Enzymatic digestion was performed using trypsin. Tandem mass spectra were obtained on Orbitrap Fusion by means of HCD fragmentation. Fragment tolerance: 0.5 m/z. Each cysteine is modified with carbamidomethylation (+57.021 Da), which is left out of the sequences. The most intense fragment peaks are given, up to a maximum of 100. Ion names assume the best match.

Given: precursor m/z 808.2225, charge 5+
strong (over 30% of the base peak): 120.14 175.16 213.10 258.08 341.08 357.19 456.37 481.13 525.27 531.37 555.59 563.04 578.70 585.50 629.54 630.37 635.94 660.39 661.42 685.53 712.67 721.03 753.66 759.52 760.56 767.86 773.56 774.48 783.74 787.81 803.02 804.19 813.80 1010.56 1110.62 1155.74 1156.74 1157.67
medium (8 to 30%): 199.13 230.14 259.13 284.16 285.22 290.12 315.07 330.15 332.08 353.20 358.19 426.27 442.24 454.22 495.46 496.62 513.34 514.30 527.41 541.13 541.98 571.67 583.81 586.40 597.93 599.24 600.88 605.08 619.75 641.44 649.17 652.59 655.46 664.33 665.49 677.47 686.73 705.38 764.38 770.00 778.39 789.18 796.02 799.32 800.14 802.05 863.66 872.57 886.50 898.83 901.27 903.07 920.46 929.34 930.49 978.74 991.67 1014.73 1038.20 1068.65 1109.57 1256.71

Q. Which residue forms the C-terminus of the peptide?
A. Arginine (R).

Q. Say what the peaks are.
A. 175.16 (y1) | 290.12 (y2) | 531.37 (y4) | 660.39 (y5) | 773.56 (y6) | 886.50 (y7) | 1014.73 (y8) | 901.27 (y16²⁺) | 1010.56 (b10) | 1109.57 (b11) | 555.59 (b11²⁺) | 1256.71 (b12) | 685.53 (b13²⁺) | 721.03 (b14²⁺) | 813.80 (b16²⁺) | 898.83 (b18²⁺) | 991.67 (b20²⁺) | 513.34 (y4-H2O) | 514.30 (y4-NH3) | 330.15 (b3-NH3) | 764.38 (b8-H2O) | 120.14 (immonium F) | 661.42 (y5 13C)

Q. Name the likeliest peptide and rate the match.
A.
1. MSQAVAHGDLVFLAGQVAADVVGTGVTAQTQQILEQIDR (99%)

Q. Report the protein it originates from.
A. RidA family protein (KEC54_22610, A0A2N9AL20), residues 12 to 50.

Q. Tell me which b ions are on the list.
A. b10, b11, b12, b13, b14, b16, b18 and b20.